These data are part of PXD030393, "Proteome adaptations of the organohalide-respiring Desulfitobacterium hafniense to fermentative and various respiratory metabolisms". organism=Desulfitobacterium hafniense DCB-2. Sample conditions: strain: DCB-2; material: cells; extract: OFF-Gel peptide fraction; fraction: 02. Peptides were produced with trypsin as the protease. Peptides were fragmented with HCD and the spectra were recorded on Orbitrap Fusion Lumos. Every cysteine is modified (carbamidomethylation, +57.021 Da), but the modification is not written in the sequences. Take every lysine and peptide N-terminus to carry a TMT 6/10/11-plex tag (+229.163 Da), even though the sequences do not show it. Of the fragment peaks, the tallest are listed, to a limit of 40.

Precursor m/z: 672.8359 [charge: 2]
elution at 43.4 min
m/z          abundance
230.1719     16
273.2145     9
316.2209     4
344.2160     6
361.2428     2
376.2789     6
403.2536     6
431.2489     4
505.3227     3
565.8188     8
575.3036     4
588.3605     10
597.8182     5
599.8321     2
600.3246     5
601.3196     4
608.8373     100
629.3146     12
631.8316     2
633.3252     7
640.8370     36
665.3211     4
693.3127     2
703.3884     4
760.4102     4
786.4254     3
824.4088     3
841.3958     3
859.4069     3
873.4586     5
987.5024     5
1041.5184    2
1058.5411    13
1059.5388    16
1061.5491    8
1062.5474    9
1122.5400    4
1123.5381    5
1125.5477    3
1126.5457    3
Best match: NSM(+15.99)DM(+15.99)EK
P(correct): 90%
Monoisotopic mass: 1343.6467 Da; Mass error: +7.9 ppm; Bond coverage: 5 of 6; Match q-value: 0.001; Protein: Cobyric acid synthase (cobQ, B8G242); Protein positions: 498-504; Organism: Desulfitobacterium hafniense; Stretches of unproven order: M3-D4
Ion assignments: whole tag 230.1719; a1 316.2209; b1 344.2160; y1 376.2789; a2 403.2536; b2 431.2489; y2 505.3227; y3-CH4SO 588.3605; b4-CH4SO 629.3146; prec-CH4SO 2+ 640.8370; a4 665.3211; b4 693.3127; y4-CH4SO 703.3884